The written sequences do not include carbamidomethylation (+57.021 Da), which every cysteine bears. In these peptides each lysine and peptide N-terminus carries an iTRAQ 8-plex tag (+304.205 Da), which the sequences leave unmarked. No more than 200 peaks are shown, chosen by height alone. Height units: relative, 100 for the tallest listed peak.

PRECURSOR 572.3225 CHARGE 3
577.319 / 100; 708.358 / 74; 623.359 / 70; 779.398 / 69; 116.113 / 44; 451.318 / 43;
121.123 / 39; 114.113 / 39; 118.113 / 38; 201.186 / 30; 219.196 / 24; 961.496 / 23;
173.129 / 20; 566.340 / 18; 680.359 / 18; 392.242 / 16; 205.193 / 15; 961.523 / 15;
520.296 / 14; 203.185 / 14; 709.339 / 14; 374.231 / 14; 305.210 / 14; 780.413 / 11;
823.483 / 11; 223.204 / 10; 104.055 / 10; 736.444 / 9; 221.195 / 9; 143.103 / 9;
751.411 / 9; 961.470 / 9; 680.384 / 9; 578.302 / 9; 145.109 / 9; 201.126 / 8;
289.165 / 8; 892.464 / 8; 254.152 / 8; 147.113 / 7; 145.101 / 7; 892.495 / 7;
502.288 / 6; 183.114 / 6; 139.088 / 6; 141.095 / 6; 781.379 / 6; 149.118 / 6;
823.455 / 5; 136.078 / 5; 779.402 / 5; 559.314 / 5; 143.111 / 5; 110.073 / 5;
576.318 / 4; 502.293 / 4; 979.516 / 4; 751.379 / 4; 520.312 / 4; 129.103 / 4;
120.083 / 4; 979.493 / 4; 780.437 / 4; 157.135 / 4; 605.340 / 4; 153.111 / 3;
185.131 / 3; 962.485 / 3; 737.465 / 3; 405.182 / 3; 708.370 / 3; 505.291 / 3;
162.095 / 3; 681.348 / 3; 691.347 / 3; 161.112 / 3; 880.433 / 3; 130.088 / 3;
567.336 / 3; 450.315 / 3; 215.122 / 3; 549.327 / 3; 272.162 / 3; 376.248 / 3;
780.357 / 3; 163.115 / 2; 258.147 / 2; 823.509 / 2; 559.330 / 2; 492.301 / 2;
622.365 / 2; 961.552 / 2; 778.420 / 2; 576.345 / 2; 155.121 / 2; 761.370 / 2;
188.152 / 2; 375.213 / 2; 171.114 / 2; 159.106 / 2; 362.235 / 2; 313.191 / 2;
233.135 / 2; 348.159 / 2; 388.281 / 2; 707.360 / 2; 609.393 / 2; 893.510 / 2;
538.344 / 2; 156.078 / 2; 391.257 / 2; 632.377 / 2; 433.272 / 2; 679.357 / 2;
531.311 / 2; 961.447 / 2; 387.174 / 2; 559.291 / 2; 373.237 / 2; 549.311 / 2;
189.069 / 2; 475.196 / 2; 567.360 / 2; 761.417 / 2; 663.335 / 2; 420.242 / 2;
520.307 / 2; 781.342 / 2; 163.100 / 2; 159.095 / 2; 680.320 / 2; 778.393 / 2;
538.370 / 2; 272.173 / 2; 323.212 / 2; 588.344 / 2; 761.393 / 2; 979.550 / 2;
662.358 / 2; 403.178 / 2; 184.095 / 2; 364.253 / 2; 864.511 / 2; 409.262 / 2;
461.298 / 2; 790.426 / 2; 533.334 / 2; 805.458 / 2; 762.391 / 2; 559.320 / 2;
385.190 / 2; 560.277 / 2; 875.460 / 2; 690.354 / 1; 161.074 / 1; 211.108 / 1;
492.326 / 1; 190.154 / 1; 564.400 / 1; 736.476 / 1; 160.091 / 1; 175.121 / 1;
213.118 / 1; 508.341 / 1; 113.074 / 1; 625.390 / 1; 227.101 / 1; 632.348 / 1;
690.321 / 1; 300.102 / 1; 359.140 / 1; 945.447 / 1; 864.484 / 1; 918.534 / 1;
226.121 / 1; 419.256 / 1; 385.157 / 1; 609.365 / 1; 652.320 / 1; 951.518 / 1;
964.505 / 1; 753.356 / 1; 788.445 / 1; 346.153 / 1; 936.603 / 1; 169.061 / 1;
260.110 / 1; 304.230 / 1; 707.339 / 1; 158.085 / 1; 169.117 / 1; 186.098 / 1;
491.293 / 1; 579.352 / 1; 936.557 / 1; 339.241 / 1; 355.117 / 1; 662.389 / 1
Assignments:
577.32,b3
623.36,y3
116.11,reporter
451.32,y1
114.11,reporter
118.11,reporter
961.50,b7-H2O
566.34,y2
392.24,b1
520.30,b2
305.21,cleaved tag
823.48,y5
104.06,immonium M
736.44,y4
892.50,b6
779.40,b5
559.31,b3-H2O
502.29,b2-H2O
979.52,b7
962.49,b7-NH3
708.37,b4
691.35,b4-NH3
549.33,a3
492.30,a2
549.31,y2-NH3
761.39,b5-H2O
662.36,y10²⁺
364.25,a1
805.46,y5-H2O
762.39,b5-H2O isotope
875.46,b6-NH3
690.35,b4-H2O
864.48,a6
918.53,y6-H2O
951.52,a7
936.56,y6
Proposed peptide: SQGMALSLGDK, 99%
Modifications: only the fixed ones; Cleavages seen: 10 of 10; Neutral mass: 1713.946 Da

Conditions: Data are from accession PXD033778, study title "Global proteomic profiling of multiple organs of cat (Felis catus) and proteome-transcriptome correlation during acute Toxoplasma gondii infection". Sample: Felis catus. The sample: time: 7 days post-infection. Enzymatic digestion was performed using trypsin. These spectra were measured on TripleTOF 5600.